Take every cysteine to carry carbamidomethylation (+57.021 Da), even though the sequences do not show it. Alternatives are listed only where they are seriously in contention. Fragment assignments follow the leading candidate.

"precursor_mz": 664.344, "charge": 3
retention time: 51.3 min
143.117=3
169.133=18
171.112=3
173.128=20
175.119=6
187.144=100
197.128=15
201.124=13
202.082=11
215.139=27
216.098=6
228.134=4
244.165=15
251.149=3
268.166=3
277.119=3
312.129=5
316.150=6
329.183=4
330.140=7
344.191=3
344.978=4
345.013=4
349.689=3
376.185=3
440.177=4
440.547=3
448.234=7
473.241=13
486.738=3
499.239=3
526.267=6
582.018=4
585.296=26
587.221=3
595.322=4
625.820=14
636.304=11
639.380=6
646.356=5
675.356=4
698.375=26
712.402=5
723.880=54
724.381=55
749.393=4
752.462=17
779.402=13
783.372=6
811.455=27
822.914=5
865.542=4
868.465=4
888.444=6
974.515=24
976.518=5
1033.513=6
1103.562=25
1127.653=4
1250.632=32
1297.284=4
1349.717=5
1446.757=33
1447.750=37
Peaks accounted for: [(175.119, "y1"), (187.144, "a2"), (197.128, "b2-H2O"), (202.082, "internal-NS"), (215.139, "b2"), (216.098, "internal-SQ"), (228.134, "internal-LN"), (251.149, "internal-LH"), (277.119, "internal-FE"), (312.129, "internal-NSQ-H2O"), (329.183, "b3"), (330.140, "internal-NSQ"), (349.689, "y5 2+"), (376.185, "internal-VFE"), (448.234, "y3"), (473.241, "internal-PVFE"), (526.267, "b5-H2O"), (585.296, "y4"), (625.820, "y9 2+"), (636.304, "internal-PVFEY"), (675.356, "y10 2+"), (698.375, "y5"), (723.880, "y11 2+"), (724.381, "y11 2+ iso1"), (779.402, "y12-NH3 2+"), (811.455, "y6"), (822.914, "y13-NH3 2+"), (888.444, "y14 2+"), (974.515, "y7"), (1103.562, "y8"), (1250.632, "y9"), (1349.717, "y10"), (1446.757, "y11"), (1447.750, "y11 iso1")]
Match: TLNSQPVFEYILHCLR via the M+1 peak
How sure: 0.90
Modified residues: only the fixed ones
Matched intensity: 77%
Cleavages seen: 12 of 15
Precursor neutral mass: 1990.010 Da (M+1 peak)
Residues whose order the peaks leave open: T1-L2, S4-Q5, C14-L15

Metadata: Biological source: Homo sapiens. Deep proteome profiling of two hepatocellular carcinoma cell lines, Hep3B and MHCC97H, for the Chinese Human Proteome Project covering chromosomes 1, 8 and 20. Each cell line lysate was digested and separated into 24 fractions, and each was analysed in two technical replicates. The sample: run type: fraction series; strain: Hep3B; material: cells; health: hepatocellular carcinoma; method: Q Exactive, data-dependent LC-MS/MS; fraction: fraction 20. Dissociation method: HCD.